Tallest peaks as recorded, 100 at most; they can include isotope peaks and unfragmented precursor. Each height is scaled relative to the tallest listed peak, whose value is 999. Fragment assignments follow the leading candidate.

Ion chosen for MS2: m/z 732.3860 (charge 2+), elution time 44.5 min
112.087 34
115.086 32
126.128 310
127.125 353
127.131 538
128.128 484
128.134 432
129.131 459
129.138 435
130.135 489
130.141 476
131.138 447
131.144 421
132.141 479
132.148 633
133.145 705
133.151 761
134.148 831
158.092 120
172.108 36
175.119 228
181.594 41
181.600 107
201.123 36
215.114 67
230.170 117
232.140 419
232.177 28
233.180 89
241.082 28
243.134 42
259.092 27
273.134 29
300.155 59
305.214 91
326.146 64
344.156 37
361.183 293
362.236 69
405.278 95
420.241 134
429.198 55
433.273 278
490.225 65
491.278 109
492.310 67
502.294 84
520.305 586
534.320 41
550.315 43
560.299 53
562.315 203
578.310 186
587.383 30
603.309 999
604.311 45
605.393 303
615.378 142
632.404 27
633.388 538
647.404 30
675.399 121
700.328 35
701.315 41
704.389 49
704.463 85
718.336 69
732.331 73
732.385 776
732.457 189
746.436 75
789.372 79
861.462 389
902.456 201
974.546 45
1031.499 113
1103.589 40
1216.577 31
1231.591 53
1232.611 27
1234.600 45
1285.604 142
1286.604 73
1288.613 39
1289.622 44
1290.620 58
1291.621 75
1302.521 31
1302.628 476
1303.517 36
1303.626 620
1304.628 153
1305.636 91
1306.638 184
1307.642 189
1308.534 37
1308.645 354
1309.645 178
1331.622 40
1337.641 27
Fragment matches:
- 112.09: immonium R-NH3
- 126.13: tag reporter
- 127.13: tag reporter
- 127.13: tag reporter
- 128.13: tag reporter
- 128.13: tag reporter
- 129.13: tag reporter
- 129.14: tag reporter
- 130.14: tag reporter
- 130.14: tag reporter
- 131.14: tag reporter
- 131.14: tag reporter
- 132.14: tag reporter
- 132.15: tag reporter
- 133.15: tag reporter
- 133.15: tag reporter
- 134.15: tag reporter
- 158.09: y1-NH3
- 175.12: y1
- 215.11: y2-NH3
- 232.14: y2
- 300.16: int. IAD
- 305.21: intact tag
- 344.16: y3-NH3
- 361.18: y3
- 405.28: a1
- 429.20: int. EIAD
- 433.27: b1
- 490.23: y4
- 534.32: a2
- 562.32: b2
- 603.31: y5
- 604.31: y5+i
- 647.40: a3
- 675.40: b3
- 700.33: y6-H2O
- 701.32: y6-NH3
- 718.34: y6
- 732.39: precursor^2
- 746.44: b4
- 789.37: y7
- 861.46: b5
- 902.46: y8
- 974.55: b6
- 1031.50: y9
- 1103.59: b7
Leading candidate: (+304.21)-QEIADIEEGR
Chance of being right: 0.99
Modifications: a TMTpro tag on the N-terminus; Chemical formula: C55[13C]7H103N15[15N]2O23; Matched intensity: 68%; Bonds covered: 9 of 9; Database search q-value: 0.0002; Source protein: Glycine dehydrogenase (decarboxylating), mitochondrial (Gldc, Q91W43); Position in protein: 933-942; Organism: Mus musculus; Measured neutral mass: 1462.757 Da; Stretches of unproven order: none

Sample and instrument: The sample analysed here came from Mus musculus. Sample details: material: liver; mixed channels: liver from 8 mouse strains (129S1/SvImJ, A/J, C57BL/6J, CAST/EiJ, NOD/ShiLtJ, NZO/HlLtJ, PWK/PhJ, WSB/EiJ). The peptides come from proteins digested with trypsin. The spectra come from Orbitrap Eclipse, and fragmentation was by HCD.